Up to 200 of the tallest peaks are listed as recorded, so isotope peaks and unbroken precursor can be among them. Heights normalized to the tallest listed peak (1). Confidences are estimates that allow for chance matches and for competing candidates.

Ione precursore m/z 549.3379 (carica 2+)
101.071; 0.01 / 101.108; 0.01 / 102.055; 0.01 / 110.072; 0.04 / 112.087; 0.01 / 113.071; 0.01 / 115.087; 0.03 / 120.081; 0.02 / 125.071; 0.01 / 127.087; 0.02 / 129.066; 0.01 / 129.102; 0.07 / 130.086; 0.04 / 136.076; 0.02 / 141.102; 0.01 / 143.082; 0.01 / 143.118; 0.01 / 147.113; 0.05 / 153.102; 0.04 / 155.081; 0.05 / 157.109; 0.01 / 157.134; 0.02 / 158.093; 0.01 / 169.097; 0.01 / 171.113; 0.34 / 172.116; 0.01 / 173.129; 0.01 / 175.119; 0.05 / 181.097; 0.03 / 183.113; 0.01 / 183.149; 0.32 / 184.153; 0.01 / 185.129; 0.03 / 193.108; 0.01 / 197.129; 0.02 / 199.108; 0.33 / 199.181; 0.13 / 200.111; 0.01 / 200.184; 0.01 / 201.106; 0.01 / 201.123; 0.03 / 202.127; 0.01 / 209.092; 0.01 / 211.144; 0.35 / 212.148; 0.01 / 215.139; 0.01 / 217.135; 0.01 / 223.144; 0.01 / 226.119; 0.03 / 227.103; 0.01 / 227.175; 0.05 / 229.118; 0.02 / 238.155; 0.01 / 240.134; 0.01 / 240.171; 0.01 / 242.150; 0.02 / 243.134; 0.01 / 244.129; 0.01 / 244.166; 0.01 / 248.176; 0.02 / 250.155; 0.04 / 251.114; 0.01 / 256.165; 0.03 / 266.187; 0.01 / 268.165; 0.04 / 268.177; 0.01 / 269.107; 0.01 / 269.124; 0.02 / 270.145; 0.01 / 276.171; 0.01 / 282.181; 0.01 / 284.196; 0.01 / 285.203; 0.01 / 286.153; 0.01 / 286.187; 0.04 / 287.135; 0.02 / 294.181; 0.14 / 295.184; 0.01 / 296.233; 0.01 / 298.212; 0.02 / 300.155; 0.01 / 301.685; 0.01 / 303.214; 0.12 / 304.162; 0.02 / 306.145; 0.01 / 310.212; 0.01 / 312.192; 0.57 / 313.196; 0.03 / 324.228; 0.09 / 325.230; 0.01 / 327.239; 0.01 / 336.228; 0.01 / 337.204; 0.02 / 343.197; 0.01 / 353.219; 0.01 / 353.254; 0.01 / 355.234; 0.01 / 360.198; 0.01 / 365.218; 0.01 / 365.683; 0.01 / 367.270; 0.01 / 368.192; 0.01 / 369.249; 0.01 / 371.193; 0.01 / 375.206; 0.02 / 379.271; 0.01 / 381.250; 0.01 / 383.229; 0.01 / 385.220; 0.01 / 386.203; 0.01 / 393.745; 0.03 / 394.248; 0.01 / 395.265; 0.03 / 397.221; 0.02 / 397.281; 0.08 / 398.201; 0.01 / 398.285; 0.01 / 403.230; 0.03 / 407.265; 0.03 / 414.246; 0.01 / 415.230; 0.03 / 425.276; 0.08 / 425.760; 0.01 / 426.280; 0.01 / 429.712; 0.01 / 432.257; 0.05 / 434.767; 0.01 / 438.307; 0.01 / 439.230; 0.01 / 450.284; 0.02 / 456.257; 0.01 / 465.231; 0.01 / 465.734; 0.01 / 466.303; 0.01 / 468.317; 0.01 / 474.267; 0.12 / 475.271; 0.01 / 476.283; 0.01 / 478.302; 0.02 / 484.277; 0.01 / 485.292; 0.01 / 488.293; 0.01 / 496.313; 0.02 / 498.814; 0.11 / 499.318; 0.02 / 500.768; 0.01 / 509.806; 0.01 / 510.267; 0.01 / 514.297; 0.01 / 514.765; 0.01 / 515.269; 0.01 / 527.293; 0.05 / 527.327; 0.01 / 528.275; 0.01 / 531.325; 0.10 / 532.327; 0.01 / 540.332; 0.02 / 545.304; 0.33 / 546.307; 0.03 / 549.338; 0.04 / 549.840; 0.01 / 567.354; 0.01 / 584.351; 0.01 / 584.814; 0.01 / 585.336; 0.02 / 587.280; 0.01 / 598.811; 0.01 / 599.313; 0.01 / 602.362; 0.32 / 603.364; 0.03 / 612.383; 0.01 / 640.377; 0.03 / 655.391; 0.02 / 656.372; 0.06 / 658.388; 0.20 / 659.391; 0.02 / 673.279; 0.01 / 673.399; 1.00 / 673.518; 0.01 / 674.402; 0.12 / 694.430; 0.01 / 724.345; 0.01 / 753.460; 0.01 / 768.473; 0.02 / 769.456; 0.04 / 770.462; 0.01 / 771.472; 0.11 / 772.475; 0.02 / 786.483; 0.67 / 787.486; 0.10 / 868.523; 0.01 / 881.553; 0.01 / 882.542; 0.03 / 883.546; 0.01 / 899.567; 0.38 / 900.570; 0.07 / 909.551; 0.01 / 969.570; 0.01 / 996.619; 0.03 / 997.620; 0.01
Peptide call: TPLIAAVERK
P(correct): 0.99
Chemical formula: C49H88N14O14; Error: +0.7 ppm; Share of listed intensity explained: 77%; Species: Mus musculus; Precursor neutral mass: 1096.661 Da
Marked peaks: 673.399 [y_6]; 786.483 [y_7]; 312.192 [b_3]; 899.567 [y_8]; 211.144 [int(PL)]; 171.113 [a_2]; 199.108 [b_2]; 602.362 [y_5]; 183.149 [int(PL-28)]; 294.181 [b_3-18]; 199.181 [int(LI-28)]; 303.214 [y_2]; 674.402 [y_6 isotope]; 498.814 [y_9(2+)]; 531.325 [y_4]; 787.486 [y_7 isotope]; 324.228 [int(PLI)]; 425.276 [b_4]; 397.281 [a_4]; 900.570 [y_8 isotope]; 129.102 [y_1-18]; 656.372 [y_6-17]; 432.257 [y_3]; 147.113 [y_1]; 227.175 [int(LI)]; 286.187 [y_2-17]; 769.456 [y_7-17]; 130.086 [y_1-17]; 549.338 [precursor(2+)]; 201.123 [int(VE-28)]; 395.265 [int(PLIA)]; 603.364 [y_5 isotope]; 996.619 [y_9]; 393.745 [y_7(2+)]; 415.230 [y_3-17]; 181.097 [b_2-18]; 313.196 [b_3 isotope]; 256.165 [int(IAA)]; 185.129 [int(IA)]; 115.087 [int(AA-28)]; 882.542 [y_8-17]; 407.265 [b_4-18]; 585.336 [y_5-17]; 157.134 [int(IA-28)]; 478.302 [b_5-18]; 242.150 [int(AAV)]; 229.118 [int(VE)]; 655.391 [y_6-18]; 337.204 [y_6(2+)]; 768.473 [y_7-18]; 450.284 [y_8(2+)]; 540.332 [precursor-18(2+)]; 499.318 [y_9(2+) isotope]; 298.212 [int(LIA)]; 496.313 [b_5]; 456.257 [int(AVER)]; 371.193 [int(AAVE)]; 184.153 [int(PL-28) isotope]; 143.082 [int(AA)]; 476.283 [b_9(2+)]; 355.234 [int(IAAV)]; 172.116 [a_2 isotope]; 514.297 [y_4-17]; 284.196 [a_3]; 112.087 [immonium R-17]; 468.317 [a_5]; 532.327 [y_4 isotope]; 369.249 [int(LIAA)]; 212.148 [int(PL) isotope]; 997.620 [y_9 isotope]; 466.303 [int(PLIAA)]; 286.153 [int(ER)]; 881.553 [y_8-18]; 398.285 [a_4 isotope]; 102.055 [immonium E]; 295.184 [b_3-18 isotope]; 200.111 [b_2 isotope]; 300.155 [int(AVE)]; 202.127 [int(VE-28) isotope]; 325.230 [int(PLI) isotope]; 385.220 [int(VER)]; 200.184 [int(LI-28) isotope]; 584.351 [y_5-18]; 301.685 [y_5(2+)]; 549.840 [precursor(2+) isotope]; 101.108 [immonium K]; 426.280 [b_4 isotope]; 883.546 [y_8-17 isotope]; 414.246 [y_3-18]; 285.203 [y_2-18]; 394.248 [y_7(2+) isotope]; 770.462 [y_7-17 isotope]; 567.354 [b_6]

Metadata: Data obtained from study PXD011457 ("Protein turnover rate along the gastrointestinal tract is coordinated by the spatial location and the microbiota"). The biological source of the sample is Mus musculus. The protein sample was treated with trypsin for digestion. Spectra were acquired by HCD fragmentation.